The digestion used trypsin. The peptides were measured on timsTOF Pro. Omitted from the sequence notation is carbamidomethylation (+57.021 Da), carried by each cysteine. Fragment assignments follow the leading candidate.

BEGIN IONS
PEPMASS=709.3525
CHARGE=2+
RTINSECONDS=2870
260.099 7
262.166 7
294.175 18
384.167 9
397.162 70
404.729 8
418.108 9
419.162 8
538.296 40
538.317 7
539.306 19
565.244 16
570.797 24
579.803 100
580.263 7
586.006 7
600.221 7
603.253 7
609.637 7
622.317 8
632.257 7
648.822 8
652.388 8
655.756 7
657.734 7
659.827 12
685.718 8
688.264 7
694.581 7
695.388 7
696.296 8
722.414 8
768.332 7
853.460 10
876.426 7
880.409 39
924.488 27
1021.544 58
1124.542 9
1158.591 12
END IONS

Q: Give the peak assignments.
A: 294.175 is y2 +FK; 538.296 is y4 +PF; 722.414 is y6 +AL; 853.460 is y7 +M; 924.488 is y8 +A; 1021.544 is y9 +P; 1158.591 is y10 +H; 579.803 is y10^2+; 659.827 is y11^2+ +C; 260.099 is b2 +VC; 397.162 is b3 +H; 565.244 is b5 +PA; 696.296 is b6 +M; 384.167 is b7^2+ +A; 880.409 is b8 +L; 1124.542 is b10 +PF

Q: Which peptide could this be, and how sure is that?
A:
#1 VCHPAMALPFFK: confident

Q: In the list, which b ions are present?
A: b2, b3, b5, b6, b7, b8 and b10.

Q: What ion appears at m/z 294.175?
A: Peak at m/z 294.175, assigned y2: the last 2 residues (FK), charge 1+.